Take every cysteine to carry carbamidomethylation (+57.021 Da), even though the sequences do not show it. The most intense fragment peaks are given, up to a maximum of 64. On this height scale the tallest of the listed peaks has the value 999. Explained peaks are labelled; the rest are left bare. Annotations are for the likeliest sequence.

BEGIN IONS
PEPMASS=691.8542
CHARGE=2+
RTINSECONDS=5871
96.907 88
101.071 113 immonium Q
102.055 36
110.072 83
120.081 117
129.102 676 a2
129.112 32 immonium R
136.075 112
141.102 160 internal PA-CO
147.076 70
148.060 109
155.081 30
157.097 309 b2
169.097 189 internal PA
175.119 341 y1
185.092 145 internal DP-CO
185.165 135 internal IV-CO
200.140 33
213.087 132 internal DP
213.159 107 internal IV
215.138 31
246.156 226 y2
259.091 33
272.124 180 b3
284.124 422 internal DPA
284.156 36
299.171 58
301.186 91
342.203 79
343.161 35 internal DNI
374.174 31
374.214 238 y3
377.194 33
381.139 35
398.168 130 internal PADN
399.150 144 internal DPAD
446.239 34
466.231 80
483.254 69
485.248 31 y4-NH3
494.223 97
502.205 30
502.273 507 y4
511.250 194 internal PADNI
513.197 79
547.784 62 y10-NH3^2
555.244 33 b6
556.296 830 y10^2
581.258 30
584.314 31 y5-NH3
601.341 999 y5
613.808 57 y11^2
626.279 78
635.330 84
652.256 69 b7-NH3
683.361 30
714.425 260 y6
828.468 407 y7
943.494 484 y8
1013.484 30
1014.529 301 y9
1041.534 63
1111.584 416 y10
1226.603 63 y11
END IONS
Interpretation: GVDPADNIVQQAR
Conf.: confident, 99%
Molecular formula: C57H95N19O21
Calculated monoisotopic mass: 1381.6950 Da
Matched intensity: 82%
Bond coverage: 11 of 12
Observed mass: 1381.694 Da

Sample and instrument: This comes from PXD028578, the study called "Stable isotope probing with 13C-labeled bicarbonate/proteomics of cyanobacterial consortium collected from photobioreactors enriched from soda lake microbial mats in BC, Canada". Species sampled: Phormidium sp. OSCR. The sample: material: cell pellet; treatment: 13C-bicarbonate (2% 13C); setting: stirred photobioreactor, 16:8 h light:dark. Protease for the digest: trypsin. MS instrument: Q Exactive | fragmentation: HCD.